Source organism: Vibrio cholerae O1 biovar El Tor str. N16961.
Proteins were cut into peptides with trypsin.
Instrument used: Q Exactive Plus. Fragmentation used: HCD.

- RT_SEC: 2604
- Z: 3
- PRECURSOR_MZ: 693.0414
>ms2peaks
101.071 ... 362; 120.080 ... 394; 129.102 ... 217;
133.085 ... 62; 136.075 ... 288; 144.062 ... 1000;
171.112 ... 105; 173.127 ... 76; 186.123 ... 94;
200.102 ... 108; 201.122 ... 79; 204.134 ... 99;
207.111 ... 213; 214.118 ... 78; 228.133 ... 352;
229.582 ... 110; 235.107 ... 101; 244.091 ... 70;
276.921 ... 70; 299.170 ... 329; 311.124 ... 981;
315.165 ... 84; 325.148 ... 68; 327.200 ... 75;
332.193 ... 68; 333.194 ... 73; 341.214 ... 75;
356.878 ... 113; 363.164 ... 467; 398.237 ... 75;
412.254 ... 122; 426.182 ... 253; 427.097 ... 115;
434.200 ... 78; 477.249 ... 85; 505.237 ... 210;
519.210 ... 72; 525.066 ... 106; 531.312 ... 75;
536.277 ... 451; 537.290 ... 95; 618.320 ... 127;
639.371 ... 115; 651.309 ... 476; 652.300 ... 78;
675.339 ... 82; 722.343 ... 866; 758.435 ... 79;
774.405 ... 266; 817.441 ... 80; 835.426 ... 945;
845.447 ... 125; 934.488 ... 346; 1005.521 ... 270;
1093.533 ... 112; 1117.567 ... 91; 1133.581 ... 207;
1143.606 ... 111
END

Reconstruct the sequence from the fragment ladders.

The 3+ precursor at m/z 693.0414 corresponds to a neutral mass of 2076.102 Da.

y-ion ladder, read starting at the C-terminus, from H2O plus a proton (19.018):
y2 204.134: +185.116 = possibly G + K (order not shown)
y3 332.193: +128.059 = Q
y5 536.277: +204.084 = possibly F + G (order not shown)
y6 651.309: +115.032 = D
y7 722.343: +71.034 = A
y8 835.426: +113.083 = L/I
y9 934.488: +99.062 = V
y10 1005.521: +71.033 = A
y11 1133.581: +128.060 = Q
End of the y ladder to MH+: 943.53 = an unread stretch

b ladder as read from the N-terminus, with a proton (1.007) as the base:
b2 235.107: +234.100 = possibly A + Y, or F + S, or H + P (order not shown)
b3 363.164: +128.057 = Q
b4 434.200: +71.036 = A
b5 505.237: +71.037 = A
b6 618.320: +113.083 = L/I
b7 675.339: +57.019 = G
b8 774.405: +99.066 = V
b9 845.447: +71.042 = A
b(n) 1143.606: +298.159 = an unread stretch

Between the cleavages of b 845.447 and y 1133.581, by the precursor mass: 99.09 = V

These steps get as far as [234.100 Da]QAALGVAVQAVLAD[204.084 Da]Q[185.116 Da], leaving the gaps open. L is written for L/I.

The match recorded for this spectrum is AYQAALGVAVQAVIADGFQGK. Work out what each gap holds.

234.100: AY, 234.100 by calculation
204.084: GF, 204.090 by calculation
185.116: GK, 185.116 by calculation
The peptide's calculated mass is 2076.100 Da.

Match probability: 0.99
Identified fragments: 835.426 is y8; 722.343 is y7; 651.309 is y6; 363.164 is b3; 536.277 is y5; 120.080 is Imm-F; 101.071 is Imm-Q; 228.133 is internal VQ; 934.488 is y9; 299.170 is internal AVQ; 136.075 is Imm-Y; 1005.521 is y10; 774.405 is b8; 129.102 is y1-H2O; 207.111 is a2; 505.237 is b5; 1133.581 is y11; 618.320 is b6; 845.447 is b9; 412.254 is internal QAVI; 1143.606 is b12; 200.102 is internal QA; 171.112 is internal LG; 235.107 is b2; 204.134 is y2; 186.123 is y2-H2O; 315.165 is y3-NH3; 675.339 is b7; 434.200 is b4; 327.200 is internal GVAV; 341.214 is internal ALGV; 398.237 is internal VAVQ; 244.091 is internal ADG; 332.193 is y3